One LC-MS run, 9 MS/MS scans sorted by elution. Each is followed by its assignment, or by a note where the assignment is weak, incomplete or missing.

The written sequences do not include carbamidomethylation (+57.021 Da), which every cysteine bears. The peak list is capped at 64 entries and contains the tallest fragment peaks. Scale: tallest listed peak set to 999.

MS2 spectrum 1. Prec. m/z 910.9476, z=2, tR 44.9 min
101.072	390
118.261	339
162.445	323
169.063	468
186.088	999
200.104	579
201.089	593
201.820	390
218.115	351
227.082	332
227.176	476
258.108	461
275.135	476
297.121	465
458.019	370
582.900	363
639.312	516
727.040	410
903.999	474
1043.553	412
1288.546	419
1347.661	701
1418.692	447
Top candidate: LLANAEAHAQQEAAQGQA [90%]
Precursor error: -0.4 ppm; Intensity explained: 42%; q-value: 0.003
Matched peaks:
101.072	390	Q immonium
118.261	339	?
162.445	323	?
169.063	468	?
186.088	999	?
200.104	579	y2-H2O
201.089	593	y2-NH3
201.820	390	?
218.115	351	y2
227.082	332	?
227.176	476	b2
258.108	461	y3-NH3
275.135	476	y3
297.121	465	?
458.019	370	?
582.900	363	?
639.312	516	?
727.040	410	?
903.999	474	?
1043.553	412	?
1288.546	419	?
1347.661	701	b13
1418.692	447	b14

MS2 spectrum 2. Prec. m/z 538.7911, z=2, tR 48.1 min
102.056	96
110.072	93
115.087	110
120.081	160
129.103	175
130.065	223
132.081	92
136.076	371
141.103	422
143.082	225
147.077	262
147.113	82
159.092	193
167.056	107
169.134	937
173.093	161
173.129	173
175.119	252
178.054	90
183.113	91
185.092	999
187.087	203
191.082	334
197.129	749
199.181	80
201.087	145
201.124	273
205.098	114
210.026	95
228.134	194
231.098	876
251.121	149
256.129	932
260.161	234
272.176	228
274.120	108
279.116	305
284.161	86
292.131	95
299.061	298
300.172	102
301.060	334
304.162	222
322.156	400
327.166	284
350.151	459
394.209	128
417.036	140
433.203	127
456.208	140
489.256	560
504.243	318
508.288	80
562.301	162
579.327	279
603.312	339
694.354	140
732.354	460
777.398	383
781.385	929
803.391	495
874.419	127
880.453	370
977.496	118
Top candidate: VPVSDAYLGR [99%]
Precursor error: +1.3 ppm; Intensity explained: 30%; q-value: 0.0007
Matched peaks:
102.056	96	?
110.072	93	?
115.087	110	?
120.081	160	?
129.103	175	?
130.065	223	?
132.081	92	?
136.076	371	Y immonium
141.103	422	?
143.082	225	?
147.077	262	?
147.113	82	?
159.092	193	?
167.056	107	?
169.134	937	a2
173.093	161	?
173.129	173	?
175.119	252	y1
178.054	90	?
183.113	91	?
185.092	999	?
187.087	203	?
191.082	334	?
197.129	749	b2
199.181	80	?
201.087	145	?
201.124	273	?
205.098	114	?
210.026	95	?
228.134	194	?
231.098	876	?
251.121	149	?
256.129	932	?
260.161	234	?
272.176	228	?
274.120	108	?
279.116	305	?
284.161	86	internal PVS
292.131	95	?
299.061	298	?
300.172	102	?
301.060	334	?
304.162	222	?
322.156	400	?
327.166	284	?
350.151	459	?
394.209	128	?
417.036	140	?
433.203	127	?
456.208	140	?
489.256	560	y9^2
504.243	318	?
508.288	80	y4
562.301	162	y5-NH3
579.327	279	y5
603.312	339	?
694.354	140	y6
732.354	460	b7
777.398	383	?
781.385	929	y7
803.391	495	?
874.419	127	?
880.453	370	y8
977.496	118	?

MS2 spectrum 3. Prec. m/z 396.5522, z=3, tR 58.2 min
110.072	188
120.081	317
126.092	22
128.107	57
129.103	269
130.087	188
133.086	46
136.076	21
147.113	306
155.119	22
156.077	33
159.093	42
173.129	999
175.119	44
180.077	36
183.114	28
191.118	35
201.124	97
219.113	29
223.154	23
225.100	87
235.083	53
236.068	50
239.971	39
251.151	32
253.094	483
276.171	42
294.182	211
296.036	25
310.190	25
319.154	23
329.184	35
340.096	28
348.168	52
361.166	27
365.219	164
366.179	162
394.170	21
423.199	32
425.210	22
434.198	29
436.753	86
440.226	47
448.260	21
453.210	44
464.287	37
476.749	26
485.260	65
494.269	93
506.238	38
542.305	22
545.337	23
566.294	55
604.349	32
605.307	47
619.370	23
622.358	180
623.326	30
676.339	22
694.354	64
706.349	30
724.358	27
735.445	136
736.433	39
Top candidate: SLDHLGTVAFK [99%]
Precursor error: +0.1 ppm; Intensity explained: 81%; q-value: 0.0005
Matched peaks:
110.072	188	H immonium
120.081	317	F immonium
126.092	22	?
128.107	57	?
129.103	269	y1-H2O
130.087	188	y1-NH3
133.086	46	?
136.076	21	?
147.113	306	y1
155.119	22	?
156.077	33	?
159.093	42	?
173.129	999	a2
175.119	44	?
180.077	36	?
183.114	28	y3^2
191.118	35	internal AF-CO
201.124	97	b2
219.113	29	internal AF
223.154	23	internal HL-CO
225.100	87	internal DH-CO
235.083	53	?
236.068	50	?
239.971	39	?
251.151	32	internal HL
253.094	483	internal DH
276.171	42	y2-H2O
294.182	211	y2
296.036	25	?
310.190	25	?
319.154	23	?
329.184	35	internal GTVA
340.096	28	?
348.168	52	?
361.166	27	?
365.219	164	y3
366.179	162	internal LDH
394.170	21	?
423.199	32	internal DHLG
425.210	22	?
434.198	29	?
436.753	86	y8^2
440.226	47	?
448.260	21	?
453.210	44	b4
464.287	37	y4
476.749	26	?
485.260	65	y9-H2O^2
494.269	93	y9^2
506.238	38	?
542.305	22	?
545.337	23	?
566.294	55	b5
604.349	32	y6-H2O
605.307	47	b6-H2O
619.370	23	?
622.358	180	y6
623.326	30	?
676.339	22	?
694.354	64	?
706.349	30	b7-H2O
724.358	27	b7
735.445	136	y7
736.433	39	?

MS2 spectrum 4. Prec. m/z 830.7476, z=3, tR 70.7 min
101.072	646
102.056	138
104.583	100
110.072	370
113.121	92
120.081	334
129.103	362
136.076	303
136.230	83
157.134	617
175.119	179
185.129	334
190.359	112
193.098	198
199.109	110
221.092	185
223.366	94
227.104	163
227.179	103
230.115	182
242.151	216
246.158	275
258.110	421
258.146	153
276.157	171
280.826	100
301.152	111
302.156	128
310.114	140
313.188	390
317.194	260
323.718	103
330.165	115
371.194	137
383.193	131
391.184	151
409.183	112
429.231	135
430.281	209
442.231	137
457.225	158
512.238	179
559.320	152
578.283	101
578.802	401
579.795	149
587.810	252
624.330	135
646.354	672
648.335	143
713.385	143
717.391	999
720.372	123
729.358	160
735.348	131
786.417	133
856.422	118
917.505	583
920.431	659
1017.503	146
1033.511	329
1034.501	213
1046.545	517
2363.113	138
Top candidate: GYVHGDVKPEN(deam)FLLGQSGTVDEK [90%]
Precursor error: +5.4 ppm; Intensity explained: 33%
Matched peaks:
101.072	646	Q immonium
102.056	138	E immonium
104.583	100	?
110.072	370	H immonium
113.121	92	?
120.081	334	F immonium
129.103	362	y1-H2O
136.076	303	Y immonium
136.230	83	?
157.134	617	?
175.119	179	?
185.129	334	?
190.359	112	?
193.098	198	a2
199.109	110	?
221.092	185	b2
223.366	94	?
227.104	163	?
227.179	103	?
230.115	182	?
242.151	216	?
246.158	275	?
258.110	421	?
258.146	153	y2-H2O
276.157	171	y2
280.826	100	?
301.152	111	?
302.156	128	?
310.114	140	internal HGD
313.188	390	?
317.194	260	?
323.718	103	?
330.165	115	?
371.194	137	?
383.193	131	?
391.184	151	y3
409.183	112	internal VHGD
429.231	135	?
430.281	209	?
442.231	137	?
457.225	158	b4
512.238	179	?
559.320	152	?
578.283	101	?
578.802	401	?
579.795	149	?
587.810	252	?
624.330	135	?
646.354	672	?
648.335	143	?
713.385	143	?
717.391	999	?
720.372	123	?
729.358	160	b13^2
735.348	131	y7
786.417	133	?
856.422	118	b8
917.505	583	?
920.431	659	y9
1017.503	146	y19^2
1033.511	329	y10
1034.501	213	?
1046.545	517	?
2363.113	138	?

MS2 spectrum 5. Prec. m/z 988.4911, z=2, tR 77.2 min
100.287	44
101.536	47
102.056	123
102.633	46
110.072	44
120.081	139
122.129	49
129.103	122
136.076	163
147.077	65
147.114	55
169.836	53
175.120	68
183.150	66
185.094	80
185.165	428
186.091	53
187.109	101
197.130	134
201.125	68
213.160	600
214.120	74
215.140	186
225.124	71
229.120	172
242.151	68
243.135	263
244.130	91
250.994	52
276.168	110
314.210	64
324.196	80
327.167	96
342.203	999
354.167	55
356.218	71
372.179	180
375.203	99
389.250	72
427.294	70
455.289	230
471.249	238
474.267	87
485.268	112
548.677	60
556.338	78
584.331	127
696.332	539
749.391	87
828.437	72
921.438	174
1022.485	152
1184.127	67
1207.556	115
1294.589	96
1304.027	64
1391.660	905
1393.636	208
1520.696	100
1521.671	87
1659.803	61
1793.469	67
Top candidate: LVEIEPSGGATGDSSWLTR isolated at M+1 [99%]
Intensity explained: 70%; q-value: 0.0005
Matched peaks:
100.287	44	?
101.536	47	?
102.056	123	E immonium
102.633	46	?
110.072	44	?
120.081	139	?
122.129	49	?
129.103	122	?
136.076	163	?
147.077	65	?
147.114	55	?
169.836	53	?
175.120	68	y1
183.150	66	?
185.094	80	internal PS
185.165	428	a2
186.091	53	?
187.109	101	?
197.130	134	internal LT-H2O
201.125	68	internal VE-CO
213.160	600	b2
214.120	74	?
215.140	186	internal LT
225.124	71	internal EI-H2O
229.120	172	internal VE
242.151	68	?
243.135	263	internal EI
244.130	91	?
250.994	52	?
276.168	110	y2
314.210	64	a3
324.196	80	b3-H2O
327.167	96	?
342.203	999	b3
354.167	55	internal EIE-H2O
356.218	71	?
372.179	180	internal EIE
375.203	99	?
389.250	72	y3
427.294	70	a4
455.289	230	b4
471.249	238	?
474.267	87	?
485.268	112	?
548.677	60	?
556.338	78	a5
584.331	127	b5
696.332	539	y14^2
749.391	87	y6
828.437	72	?
921.438	174	y8
1022.485	152	y9
1184.127	67	?
1207.556	115	y12
1294.589	96	y13
1304.027	64	?
1391.660	905	y14
1393.636	208	?
1520.696	100	y15
1521.671	87	?
1659.803	61	?
1793.469	67	?

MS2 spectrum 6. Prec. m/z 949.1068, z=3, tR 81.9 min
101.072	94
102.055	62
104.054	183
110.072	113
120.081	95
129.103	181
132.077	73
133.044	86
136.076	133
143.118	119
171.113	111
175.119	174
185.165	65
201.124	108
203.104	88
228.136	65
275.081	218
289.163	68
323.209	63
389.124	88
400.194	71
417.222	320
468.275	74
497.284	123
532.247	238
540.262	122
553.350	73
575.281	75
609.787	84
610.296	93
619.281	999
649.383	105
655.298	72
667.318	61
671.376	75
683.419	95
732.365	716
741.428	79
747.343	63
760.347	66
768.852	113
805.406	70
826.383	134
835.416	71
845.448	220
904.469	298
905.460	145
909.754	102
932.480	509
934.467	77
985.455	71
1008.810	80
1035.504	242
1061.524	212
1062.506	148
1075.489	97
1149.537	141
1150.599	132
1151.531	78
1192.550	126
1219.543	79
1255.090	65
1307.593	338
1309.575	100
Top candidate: VAMTHPPAVMNCNIDMESLISDQNR isolated at M+2 [99%]
Intensity explained: 69%; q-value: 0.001
Matched peaks:
101.072	94	Q immonium
102.055	62	E immonium
104.054	183	M immonium
110.072	113	H immonium
120.081	95	?
129.103	181	?
132.077	73	?
133.044	86	C(cam) immonium
136.076	133	?
143.118	119	a2
171.113	111	b2
175.119	174	y1
185.165	65	?
201.124	108	internal SL
203.104	88	?
228.136	65	internal NI
275.081	218	internal NC
289.163	68	y2
323.209	63	?
389.124	88	internal NCN
400.194	71	y3-NH3
417.222	320	y3
468.275	74	?
497.284	123	?
532.247	238	y4
540.262	122	b5
553.350	73	?
575.281	75	b11^2
609.787	84	?
610.296	93	?
619.281	999	y5
649.383	105	?
655.298	72	b12^2
667.318	61	?
671.376	75	?
683.419	95	?
732.365	716	y6
741.428	79	?
747.343	63	?
760.347	66	b14-NH3^2
768.852	113	b14^2
805.406	70	b8
826.383	134	b15^2
835.416	71	?
845.448	220	y7
904.469	298	b9
905.460	145	?
909.754	102	?
932.480	509	y8
934.467	77	?
985.455	71	?
1008.810	80	?
1035.504	242	b10
1061.524	212	y9
1062.506	148	?
1075.489	97	?
1149.537	141	?
1150.599	132	?
1151.531	78	?
1192.550	126	y10
1219.543	79	?
1255.090	65	?
1307.593	338	y11
1309.575	100	b12

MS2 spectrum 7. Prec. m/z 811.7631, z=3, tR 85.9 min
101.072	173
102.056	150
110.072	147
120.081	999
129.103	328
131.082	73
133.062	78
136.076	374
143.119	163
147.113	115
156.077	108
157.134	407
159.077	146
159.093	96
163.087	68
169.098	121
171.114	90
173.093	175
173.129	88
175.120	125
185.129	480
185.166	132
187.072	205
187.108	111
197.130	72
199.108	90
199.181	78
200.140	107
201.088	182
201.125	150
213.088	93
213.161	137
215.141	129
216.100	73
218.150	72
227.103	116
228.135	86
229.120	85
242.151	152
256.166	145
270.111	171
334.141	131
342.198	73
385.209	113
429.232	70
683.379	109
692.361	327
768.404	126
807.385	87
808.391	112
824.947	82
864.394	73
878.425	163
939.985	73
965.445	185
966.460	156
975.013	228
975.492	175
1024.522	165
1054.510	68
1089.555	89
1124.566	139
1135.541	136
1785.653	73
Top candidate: ALAEVADNIFADLDANKDGKLTK isolated at M+1 [85%]
Intensity explained: 37%; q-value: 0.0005
Matched peaks:
101.072	173	?
102.056	150	E immonium
110.072	147	?
120.081	999	F immonium
129.103	328	y1-H2O
131.082	73	?
133.062	78	?
136.076	374	?
143.119	163	?
147.113	115	y1
156.077	108	?
157.134	407	a2
159.077	146	?
159.093	96	?
163.087	68	?
169.098	121	?
171.114	90	?
173.093	175	?
173.129	88	?
175.120	125	?
185.129	480	b2
185.166	132	?
187.072	205	?
187.108	111	?
197.130	72	?
199.108	90	?
199.181	78	?
200.140	107	?
201.088	182	?
201.125	150	?
213.088	93	?
213.161	137	?
215.141	129	?
216.100	73	?
218.150	72	?
227.103	116	?
228.135	86	?
229.120	85	?
242.151	152	?
256.166	145	b3
270.111	171	?
334.141	131	internal FAD
342.198	73	?
385.209	113	b4
429.232	70	?
683.379	109	?
692.361	327	?
768.404	126	y14^2
807.385	87	?
808.391	112	?
824.947	82	y15^2
864.394	73	?
878.425	163	?
939.985	73	?
965.445	185	?
966.460	156	?
975.013	228	y18^2
975.492	175	?
1024.522	165	y19^2
1054.510	68	?
1089.555	89	?
1124.566	139	y21^2
1135.541	136	?
1785.653	73	?

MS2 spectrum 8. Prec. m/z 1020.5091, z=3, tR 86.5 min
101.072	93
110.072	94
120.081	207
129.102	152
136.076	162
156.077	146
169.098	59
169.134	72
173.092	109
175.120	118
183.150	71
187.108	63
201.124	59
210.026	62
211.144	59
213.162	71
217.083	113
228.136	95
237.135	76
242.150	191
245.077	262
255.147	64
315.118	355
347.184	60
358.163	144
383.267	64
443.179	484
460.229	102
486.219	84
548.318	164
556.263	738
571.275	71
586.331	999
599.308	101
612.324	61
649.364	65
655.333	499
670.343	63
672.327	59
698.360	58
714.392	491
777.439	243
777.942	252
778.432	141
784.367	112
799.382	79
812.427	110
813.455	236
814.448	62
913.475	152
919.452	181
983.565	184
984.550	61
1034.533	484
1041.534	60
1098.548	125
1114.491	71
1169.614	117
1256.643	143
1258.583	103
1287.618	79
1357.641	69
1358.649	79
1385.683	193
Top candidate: DELQLNYDPRNPFVVCGQTYTPIYR isolated at M+1 [70%]; alternatively DELQLN(deam)YDPRNPFVVCGQTYTPIYR [15%]
Matched peaks, assuming the first:
101.072	93	Q immonium
110.072	94	?
120.081	207	F immonium
129.102	152	?
136.076	162	Y immonium
156.077	146	?
169.098	59	?
169.134	72	?
173.092	109	?
175.120	118	y1
183.150	71	?
187.108	63	?
201.124	59	?
210.026	62	?
211.144	59	?
213.162	71	?
217.083	113	a2
228.136	95	?
237.135	76	?
242.150	191	?
245.077	262	b2
255.147	64	?
315.118	355	?
347.184	60	?
358.163	144	b3
383.267	64	?
443.179	484	?
460.229	102	?
486.219	84	b4
548.318	164	y4
556.263	738	?
571.275	71	?
586.331	999	?
599.308	101	b5
612.324	61	internal PRNPF
649.364	65	y5
655.333	499	?
670.343	63	?
672.327	59	?
698.360	58	?
714.392	491	?
777.439	243	?
777.942	252	?
778.432	141	?
784.367	112	?
799.382	79	?
812.427	110	y6
813.455	236	?
814.448	62	?
913.475	152	y7
919.452	181	?
983.565	184	?
984.550	61	?
1034.533	484	y17^2
1041.534	60	y8
1098.548	125	y9
1114.491	71	?
1169.614	117	?
1256.643	143	?
1258.583	103	y10
1287.618	79	?
1357.641	69	y11
1358.649	79	b11
1385.683	193	?

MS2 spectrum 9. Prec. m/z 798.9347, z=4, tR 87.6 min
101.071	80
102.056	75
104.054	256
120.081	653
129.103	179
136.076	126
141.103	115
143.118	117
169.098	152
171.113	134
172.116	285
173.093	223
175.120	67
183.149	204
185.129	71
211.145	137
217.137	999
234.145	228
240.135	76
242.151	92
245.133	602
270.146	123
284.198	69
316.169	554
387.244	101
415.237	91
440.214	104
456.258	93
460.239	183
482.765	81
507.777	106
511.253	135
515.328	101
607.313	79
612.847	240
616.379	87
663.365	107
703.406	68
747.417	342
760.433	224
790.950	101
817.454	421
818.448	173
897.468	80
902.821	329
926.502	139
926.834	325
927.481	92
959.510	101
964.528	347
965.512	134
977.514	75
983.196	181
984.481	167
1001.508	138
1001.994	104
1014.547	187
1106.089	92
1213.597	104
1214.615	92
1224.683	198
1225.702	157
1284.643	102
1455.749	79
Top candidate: MLAVAPNLFRVDELEPATPLPKESLPESK isolated at M+1 [90%]
Intensity explained: 65%; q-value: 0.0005
Matched peaks:
101.071	80	?
102.056	75	E immonium
104.054	256	M immonium
120.081	653	F immonium
129.103	179	y1-H2O
136.076	126	?
141.103	115	internal AP-CO
143.118	117	internal AV-CO
169.098	152	internal AP
171.113	134	internal AV
172.116	285	?
173.093	223	y3-H2O^2
175.120	67	?
183.149	204	internal PL-CO
185.129	71	internal LA
211.145	137	internal PL
217.137	999	a2
234.145	228	y2
240.135	76	?
242.151	92	internal AVA
245.133	602	b2
270.146	123	internal PAT
284.198	69	internal LAV
316.169	554	b3
387.244	101	a4
415.237	91	b4
440.214	104	?
456.258	93	?
460.239	183	y4
482.765	81	?
507.777	106	y9^2
511.253	135	?
515.328	101	?
607.313	79	?
612.847	240	y11^2
616.379	87	?
663.365	107	y12^2
703.406	68	?
747.417	342	y14^2
760.433	224	?
790.950	101	?
817.454	421	?
818.448	173	?
897.468	80	?
902.821	329	y24^3
926.502	139	y25^3
926.834	325	y25^3 iso1
927.481	92	?
959.510	101	y26^3
964.528	347	?
965.512	134	?
977.514	75	?
983.196	181	y27^3
984.481	167	?
1001.508	138	?
1001.994	104	?
1014.547	187	y9
1106.089	92	?
1213.597	104	?
1214.615	92	?
1224.683	198	y11
1225.702	157	?
1284.643	102	?
1455.749	79	?

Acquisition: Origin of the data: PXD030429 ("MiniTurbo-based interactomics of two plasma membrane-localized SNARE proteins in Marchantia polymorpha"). Derived from Marchantia polymorpha. Digestion was done with trypsin. Measured on Q Exactive (HCD).